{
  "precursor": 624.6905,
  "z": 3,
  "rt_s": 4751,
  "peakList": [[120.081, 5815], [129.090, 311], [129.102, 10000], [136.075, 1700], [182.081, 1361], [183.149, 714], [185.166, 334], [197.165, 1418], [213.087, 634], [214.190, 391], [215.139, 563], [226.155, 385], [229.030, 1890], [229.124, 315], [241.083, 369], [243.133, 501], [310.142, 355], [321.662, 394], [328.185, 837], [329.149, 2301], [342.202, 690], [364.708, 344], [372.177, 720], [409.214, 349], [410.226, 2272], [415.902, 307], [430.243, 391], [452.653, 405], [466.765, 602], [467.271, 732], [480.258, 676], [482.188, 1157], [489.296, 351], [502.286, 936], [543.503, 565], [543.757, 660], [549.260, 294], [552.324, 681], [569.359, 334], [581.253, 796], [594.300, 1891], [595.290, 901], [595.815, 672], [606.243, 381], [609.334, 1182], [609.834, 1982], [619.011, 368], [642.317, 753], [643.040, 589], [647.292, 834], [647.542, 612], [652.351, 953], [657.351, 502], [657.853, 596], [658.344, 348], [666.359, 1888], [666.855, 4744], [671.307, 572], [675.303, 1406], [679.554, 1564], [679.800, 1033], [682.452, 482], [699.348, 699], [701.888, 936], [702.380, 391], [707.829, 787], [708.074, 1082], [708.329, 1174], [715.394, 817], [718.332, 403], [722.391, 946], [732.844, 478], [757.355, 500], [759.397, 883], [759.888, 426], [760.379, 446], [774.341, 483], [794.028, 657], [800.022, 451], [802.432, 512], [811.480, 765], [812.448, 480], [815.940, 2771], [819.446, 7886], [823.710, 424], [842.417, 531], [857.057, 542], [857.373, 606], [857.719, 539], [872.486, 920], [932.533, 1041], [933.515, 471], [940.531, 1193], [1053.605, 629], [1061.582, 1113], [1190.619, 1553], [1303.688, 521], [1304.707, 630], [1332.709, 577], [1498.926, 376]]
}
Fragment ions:
| m/z | ion |
|---|---|
| 136.08 | immonium Y |
| 214.19 | a2 |
| 328.19 | internal LDV |
| 342.20 | internal ILD |
| 372.18 | internal LEE |
| 409.21 | y3 |
| 410.23 | y7(2+) |
| 466.77 | y8(2+) |
| 480.26 | y4 |
| 569.36 | b5 |
| 594.30 | y5 |
| 595.82 | y10(2+) |
| 619.01 | p-17(3+) |
| 652.35 | y11(2+) |
| 682.45 | b6 |
| 701.89 | y12(2+) |
| 722.39 | y6 |
| 759.40 | y13(2+) |
| 802.43 | y7-17 |
| 811.48 | b7 |
| 815.94 | y14(2+) |
| 819.45 | y7 |
| 872.49 | y15(2+) |
| 932.53 | y8 |
| 940.53 | b8 |
| 1053.61 | b9 |
| 1061.58 | y9 |
| 1190.62 | y10 |
| 1303.69 | y11 |
First choice: KILDVLEEIPKNAAYR (very high, 99%)
PTMs: none
Chemical formula: C85H142N22O25
Share of listed intensity explained: 33%
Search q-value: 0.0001
Source protein: NADH dehydrogenase [ubiquinone] 1 alpha subcomplex subunit 5 (NDUFA5, Q16718)
Protein positions: 30-45
Order not fixed by the main ion series: A14-R16

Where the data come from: Sampled organism(s): Homo sapiens. Cleaved with Lys-N. Instrument: Orbitrap Eclipse (fragmentation by HCD).